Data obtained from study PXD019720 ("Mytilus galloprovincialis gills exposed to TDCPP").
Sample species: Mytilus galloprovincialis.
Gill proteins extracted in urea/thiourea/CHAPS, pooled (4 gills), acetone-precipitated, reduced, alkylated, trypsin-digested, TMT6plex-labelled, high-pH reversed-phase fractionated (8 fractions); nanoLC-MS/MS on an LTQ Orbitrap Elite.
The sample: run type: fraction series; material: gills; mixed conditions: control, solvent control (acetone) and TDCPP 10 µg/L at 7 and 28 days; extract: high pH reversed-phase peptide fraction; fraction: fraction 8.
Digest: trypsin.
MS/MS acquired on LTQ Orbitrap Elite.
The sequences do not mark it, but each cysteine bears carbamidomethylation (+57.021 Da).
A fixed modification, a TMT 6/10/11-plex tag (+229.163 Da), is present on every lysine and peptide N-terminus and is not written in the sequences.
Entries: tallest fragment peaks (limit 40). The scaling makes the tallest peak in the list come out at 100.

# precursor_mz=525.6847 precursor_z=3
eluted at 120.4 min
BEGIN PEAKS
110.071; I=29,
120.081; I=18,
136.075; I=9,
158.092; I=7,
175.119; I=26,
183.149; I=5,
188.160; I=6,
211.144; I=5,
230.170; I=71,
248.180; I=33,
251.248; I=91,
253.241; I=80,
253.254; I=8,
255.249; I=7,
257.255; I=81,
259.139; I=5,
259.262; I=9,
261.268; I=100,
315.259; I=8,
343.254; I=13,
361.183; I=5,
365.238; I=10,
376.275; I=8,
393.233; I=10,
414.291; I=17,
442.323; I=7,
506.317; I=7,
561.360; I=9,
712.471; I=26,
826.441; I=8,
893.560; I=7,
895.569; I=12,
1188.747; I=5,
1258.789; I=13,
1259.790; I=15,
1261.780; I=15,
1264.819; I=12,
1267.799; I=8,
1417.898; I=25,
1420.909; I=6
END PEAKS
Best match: YIKPIILTR (confidence 0.90)
Modifications: only the fixed ones
Precursor error: -0.2 ppm
Share of listed intensity explained: 20%
Bond coverage: 4 of 8
Protein match: Stalled ribosome sensor GCN1-like N-terminal domain-containing protein (MGAL_10B058950, A0A8B6DES8)
Protein positions: 640-648
Organism: Mytilus galloprovincialis
Order taken from the database: P4-T8
Annotated peaks:
175.12: y1
712.47: y6
393.23: b1
506.32: b2
158.09: y1-NH3
259.14: y2-NH3
365.24: a1
136.08: imm Y
230.17: whole tag